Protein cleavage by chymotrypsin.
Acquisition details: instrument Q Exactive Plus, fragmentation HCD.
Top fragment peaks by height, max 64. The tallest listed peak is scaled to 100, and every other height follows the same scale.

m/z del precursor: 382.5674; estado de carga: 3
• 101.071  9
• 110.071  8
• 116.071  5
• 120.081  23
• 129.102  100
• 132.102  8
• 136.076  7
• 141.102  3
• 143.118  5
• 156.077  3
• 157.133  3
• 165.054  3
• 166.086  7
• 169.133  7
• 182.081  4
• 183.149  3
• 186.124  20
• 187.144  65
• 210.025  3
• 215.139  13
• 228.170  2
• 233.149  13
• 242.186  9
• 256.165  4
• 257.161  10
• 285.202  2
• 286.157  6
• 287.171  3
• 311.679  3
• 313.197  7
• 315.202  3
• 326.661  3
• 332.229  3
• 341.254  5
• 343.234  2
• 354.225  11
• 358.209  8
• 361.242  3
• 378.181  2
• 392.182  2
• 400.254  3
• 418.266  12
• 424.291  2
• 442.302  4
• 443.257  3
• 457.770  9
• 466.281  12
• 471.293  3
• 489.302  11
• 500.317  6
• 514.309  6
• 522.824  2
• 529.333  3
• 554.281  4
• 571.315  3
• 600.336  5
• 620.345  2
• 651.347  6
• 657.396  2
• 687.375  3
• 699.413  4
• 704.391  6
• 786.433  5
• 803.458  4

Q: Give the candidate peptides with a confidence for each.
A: TLKVSQAGKTL, 99%

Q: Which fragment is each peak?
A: imm Q 101.071, y1 132.102, a2 187.144, b2 215.139, y2 233.149, b5-18^2+ 256.165, internal AGK 257.161, internal GKT 287.171, internal KVS 315.202, internal LKV 341.254, b3 343.234, internal AGKT 358.209, y3 361.242, y4-18 400.254, y4 418.266, b4-18 424.291, b4 442.302, y9-17^2+ 457.770, y9^2+ 466.281, y5-18 471.293, y5 489.302, y10-17^2+ 514.309, y10^2+ 522.824, b5 529.333, y6-17 600.336, b6 657.396, y7 704.391, y8-17 786.433, y8 803.458

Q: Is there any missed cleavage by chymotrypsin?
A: Yes; the enzyme missed 1, after L2.

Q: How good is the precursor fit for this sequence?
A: theoretical_mz=382.5678; error=-1.0 ppm.

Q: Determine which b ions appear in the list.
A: b2, b3, b4, b5 and b6.

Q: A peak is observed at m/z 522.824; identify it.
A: m/z 522.824 is assigned as y10^2+, that is, the last 10 residues (LKVSQAGKTL), charge 2+.